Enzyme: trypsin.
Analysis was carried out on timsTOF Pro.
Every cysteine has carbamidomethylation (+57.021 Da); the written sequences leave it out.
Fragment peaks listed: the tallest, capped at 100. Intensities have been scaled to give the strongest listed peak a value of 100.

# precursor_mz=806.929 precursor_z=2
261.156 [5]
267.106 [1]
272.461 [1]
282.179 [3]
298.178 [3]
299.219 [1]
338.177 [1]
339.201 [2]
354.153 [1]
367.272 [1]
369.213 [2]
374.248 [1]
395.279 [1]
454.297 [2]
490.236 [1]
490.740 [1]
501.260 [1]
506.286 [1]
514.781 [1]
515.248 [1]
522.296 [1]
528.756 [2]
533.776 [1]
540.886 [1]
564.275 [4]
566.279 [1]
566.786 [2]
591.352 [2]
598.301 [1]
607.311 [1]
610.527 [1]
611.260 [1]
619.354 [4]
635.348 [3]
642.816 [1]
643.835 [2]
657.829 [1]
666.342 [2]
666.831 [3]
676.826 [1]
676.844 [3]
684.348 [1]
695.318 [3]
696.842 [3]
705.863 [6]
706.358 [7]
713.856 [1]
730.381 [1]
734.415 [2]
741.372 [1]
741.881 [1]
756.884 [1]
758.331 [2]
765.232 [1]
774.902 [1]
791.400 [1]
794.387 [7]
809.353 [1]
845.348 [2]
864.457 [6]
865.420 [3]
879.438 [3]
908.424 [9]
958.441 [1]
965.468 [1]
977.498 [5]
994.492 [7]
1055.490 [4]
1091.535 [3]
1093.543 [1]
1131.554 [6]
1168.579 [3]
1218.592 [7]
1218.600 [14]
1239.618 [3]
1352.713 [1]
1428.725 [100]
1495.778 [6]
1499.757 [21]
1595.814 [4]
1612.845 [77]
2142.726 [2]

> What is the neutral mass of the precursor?
1611.843 Da, from (m/z − 1.00728) × 2.

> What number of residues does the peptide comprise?
Its length is 14 residues.

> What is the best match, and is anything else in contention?
- LAPLSHEMVNFINK - 99%

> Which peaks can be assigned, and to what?
261.156 is y2; 267.106 is int. HE; 282.179 is b3; 369.213 is int. APLS; 564.275 is int. PLSHE; 566.279 is y9^2; 619.354 is b6; 635.348 is y5; 657.829 is y11-17^2; 666.342 is y11^2; 676.844 is b12^2; 695.318 is int. PLSHEM; 705.863 is y12-18^2; 706.358 is y12-17^2; 730.381 is b7-18; 734.415 is y6; 741.372 is y13-18^2; 741.881 is y13-17^2; 879.438 is b8; 994.492 is y8; 1131.554 is y9; 1218.592 is y10; 1239.618 is b11; 1352.713 is b12; 1428.725 is y12; 1499.757 is y13; 1612.845 is precursor

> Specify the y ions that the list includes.
y2, y5, y6, y8, y9, y10, y11, y12 and y13.